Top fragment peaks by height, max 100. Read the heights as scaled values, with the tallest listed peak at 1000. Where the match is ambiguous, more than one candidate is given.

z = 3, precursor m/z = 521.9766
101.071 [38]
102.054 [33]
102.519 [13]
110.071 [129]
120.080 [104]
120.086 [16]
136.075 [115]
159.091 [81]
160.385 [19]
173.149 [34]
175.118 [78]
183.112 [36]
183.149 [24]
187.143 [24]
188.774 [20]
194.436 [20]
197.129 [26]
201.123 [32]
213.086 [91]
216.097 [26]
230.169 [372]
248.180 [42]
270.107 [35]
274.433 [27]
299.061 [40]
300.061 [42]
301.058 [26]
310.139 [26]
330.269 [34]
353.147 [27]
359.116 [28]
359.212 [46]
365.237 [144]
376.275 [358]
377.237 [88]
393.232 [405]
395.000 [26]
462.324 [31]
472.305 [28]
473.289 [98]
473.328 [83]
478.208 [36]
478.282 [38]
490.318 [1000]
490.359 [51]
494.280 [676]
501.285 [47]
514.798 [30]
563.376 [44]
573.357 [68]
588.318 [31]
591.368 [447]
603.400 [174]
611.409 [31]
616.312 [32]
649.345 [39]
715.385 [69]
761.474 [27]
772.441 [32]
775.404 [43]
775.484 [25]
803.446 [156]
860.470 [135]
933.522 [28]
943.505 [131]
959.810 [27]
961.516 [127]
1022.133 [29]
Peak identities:
y1 376.275
y3 603.400
y5 761.474
b1 377.237
b2 490.318
b3 591.368
b5 803.446
b6 860.470
b7 961.516
y2-H2O 472.305
y2-NH3 473.289
b3-H2O 573.357
b7-H2O 943.505
a2 462.324
a3 563.376
a7 933.522
int(PD) 213.086
int(PDG) 270.107
immonium F 120.080
whole tag 230.169
Candidate peptides:
1) [TMT6plex]-FLTPDGTINK[TMT6plex] | confident
Modifications: a TMT 6/10/11-plex tag on the N-terminus and a TMT 6/10/11-plex tag on K10
Monoisotopic mass: 1562.9074 Da
Error: +0.4 ppm
Matched intensity: 54%
Protein: Cytochrome P450 1A1 (CYP1A1, Q5KQT7)
Order not shown by the fragments: P4-D5, I8-N9

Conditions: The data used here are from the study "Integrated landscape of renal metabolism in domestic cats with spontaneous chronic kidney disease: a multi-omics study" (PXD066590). The sample originates from Felis catus. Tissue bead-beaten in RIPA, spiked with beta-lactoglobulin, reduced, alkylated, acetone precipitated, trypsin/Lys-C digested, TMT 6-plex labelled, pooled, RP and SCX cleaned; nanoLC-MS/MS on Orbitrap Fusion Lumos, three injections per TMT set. The protease used was trypsin. The data come from Orbitrap Fusion Lumos.